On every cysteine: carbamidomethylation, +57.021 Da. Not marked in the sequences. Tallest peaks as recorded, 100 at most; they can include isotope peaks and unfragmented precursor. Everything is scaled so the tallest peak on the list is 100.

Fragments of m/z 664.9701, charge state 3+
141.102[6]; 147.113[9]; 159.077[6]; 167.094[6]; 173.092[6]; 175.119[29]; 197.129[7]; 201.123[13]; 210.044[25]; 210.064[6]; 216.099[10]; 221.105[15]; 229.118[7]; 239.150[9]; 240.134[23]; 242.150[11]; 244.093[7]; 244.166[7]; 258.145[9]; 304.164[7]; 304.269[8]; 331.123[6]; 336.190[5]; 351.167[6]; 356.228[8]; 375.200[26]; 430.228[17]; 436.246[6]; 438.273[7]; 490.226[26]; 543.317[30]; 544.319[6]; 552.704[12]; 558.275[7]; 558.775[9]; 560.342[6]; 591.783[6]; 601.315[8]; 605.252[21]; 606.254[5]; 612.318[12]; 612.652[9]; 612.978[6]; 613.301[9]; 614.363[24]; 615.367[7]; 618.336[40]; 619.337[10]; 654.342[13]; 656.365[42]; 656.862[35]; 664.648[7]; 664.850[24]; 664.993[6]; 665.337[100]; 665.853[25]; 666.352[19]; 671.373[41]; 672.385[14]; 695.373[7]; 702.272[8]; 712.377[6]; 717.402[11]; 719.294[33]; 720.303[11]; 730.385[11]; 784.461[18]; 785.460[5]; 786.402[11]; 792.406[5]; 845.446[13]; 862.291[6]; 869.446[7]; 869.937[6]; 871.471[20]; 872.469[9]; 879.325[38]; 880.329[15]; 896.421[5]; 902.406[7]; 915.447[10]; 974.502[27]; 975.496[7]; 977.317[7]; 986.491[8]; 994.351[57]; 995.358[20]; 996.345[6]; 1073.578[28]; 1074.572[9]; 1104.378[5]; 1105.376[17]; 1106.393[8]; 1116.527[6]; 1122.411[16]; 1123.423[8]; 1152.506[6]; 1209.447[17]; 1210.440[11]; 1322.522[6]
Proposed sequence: KETALQLSQDCNDDAER
Match confidence: very strong
Close rivals: none
Elemental formula: C78H129N25O34S | Calculated monoisotopic mass: 1991.8854 Da | Precursor mass error: +1.5 ppm | Explained intensity: 44% | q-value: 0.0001 | From protein: MIF4G-like type 2 domain-containing protein (TGGT1_249610, S7WG84) | Location: 1067-1083
Assigned peaks:
m/z 994.35: y8
m/z 671.37: b6
m/z 879.33: y7
m/z 719.29: y6
m/z 543.32: b5
m/z 175.12: y1
m/z 375.20: y3
m/z 490.23: y4
m/z 240.13: b2-H2O
m/z 605.25: y5
m/z 995.36: y8 13C
m/z 784.46: b7
m/z 1209.45: y10
m/z 430.23: b4
m/z 1105.38: y9-NH3
m/z 1122.41: y9
m/z 880.33: y7 13C
m/z 654.34: b6-NH3
m/z 201.12: internal LS
m/z 552.70: y9-H2O^2+
m/z 720.30: y6 13C
m/z 242.15: internal LQ
m/z 1210.44: y10 13C
m/z 216.10: internal SQ
m/z 258.15: b2
m/z 1123.42: y9 13C
m/z 702.27: y6-NH3
m/z 244.09: internal QD
m/z 304.16: y2
m/z 977.32: y8-NH3
m/z 331.12: internal SQD
m/z 862.29: y7-NH3
m/z 436.25: b8^2+
m/z 173.09: internal TA
m/z 1322.52: y11
m/z 544.32: b5 13C
m/z 336.19: b6^2+
m/z 606.25: y5 13C
m/z 785.46: b7 13C

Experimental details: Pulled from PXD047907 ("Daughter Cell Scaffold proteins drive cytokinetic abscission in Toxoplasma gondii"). The sample was sourced from Toxoplasma gondii GT1. The study characterises Daughter Cell Scaffold proteins (DCS1, DCS2, PP2A-B2/DCS3) needed for cytokinetic abscission in Toxoplasma gondii tachyzoites. HA-tagged auxin-degradable strains and the parental Tir1 strain were used in anti-HA co-immunoprecipitations, with input and bound fractions analysed by mass spectrometry to find interacting partners. The sample: material: tachyzoites. Peptides were generated by digestion with trypsin. Mass spectrometer: Q Exactive.